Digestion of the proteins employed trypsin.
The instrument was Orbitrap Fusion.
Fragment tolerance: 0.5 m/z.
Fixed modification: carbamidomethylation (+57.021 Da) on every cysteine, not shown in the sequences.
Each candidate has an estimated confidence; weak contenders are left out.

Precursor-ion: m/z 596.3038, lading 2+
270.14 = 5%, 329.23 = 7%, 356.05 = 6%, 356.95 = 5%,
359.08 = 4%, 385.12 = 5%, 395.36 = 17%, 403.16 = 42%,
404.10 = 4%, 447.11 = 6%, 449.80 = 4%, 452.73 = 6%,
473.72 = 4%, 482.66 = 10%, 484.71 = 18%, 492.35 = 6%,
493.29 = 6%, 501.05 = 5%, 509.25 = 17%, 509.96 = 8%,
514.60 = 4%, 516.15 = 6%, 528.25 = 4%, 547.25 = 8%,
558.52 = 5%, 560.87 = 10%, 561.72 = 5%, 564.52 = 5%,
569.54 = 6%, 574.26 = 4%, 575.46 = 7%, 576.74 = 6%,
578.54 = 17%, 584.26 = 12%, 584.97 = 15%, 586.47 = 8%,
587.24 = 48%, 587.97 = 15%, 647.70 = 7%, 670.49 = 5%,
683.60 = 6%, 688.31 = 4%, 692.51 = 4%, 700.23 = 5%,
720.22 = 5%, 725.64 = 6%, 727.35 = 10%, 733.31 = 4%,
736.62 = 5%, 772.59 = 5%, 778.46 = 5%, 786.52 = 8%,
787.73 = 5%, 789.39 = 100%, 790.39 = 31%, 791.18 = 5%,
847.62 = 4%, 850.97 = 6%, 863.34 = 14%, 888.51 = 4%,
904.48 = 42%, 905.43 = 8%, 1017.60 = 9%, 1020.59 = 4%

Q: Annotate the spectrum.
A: [(329.23, "y3 +GPR"), (492.35, "y4 +Y"), (789.39, "y7 +PSL"), (395.36, "y7²⁺"), (904.48, "y8 +D"), (452.73, "y8²⁺"), (1017.60, "y9 +L"), (509.25, "y9²⁺"), (403.16, "b4"), (863.34, "b8"), (270.14, "b3-H2O"), (385.12, "b4-H2O"), (404.10, "b4+i"), (790.39, "y7+i"), (905.43, "y8+i")]

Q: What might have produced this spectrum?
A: SSLDPSLYGPR
Confidence: 99%

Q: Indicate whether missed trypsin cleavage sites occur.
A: It has none.

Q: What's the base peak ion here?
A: What appears at m/z 789.39 is y7, namely the last 7 residues (PSLYGPR), charge 1+.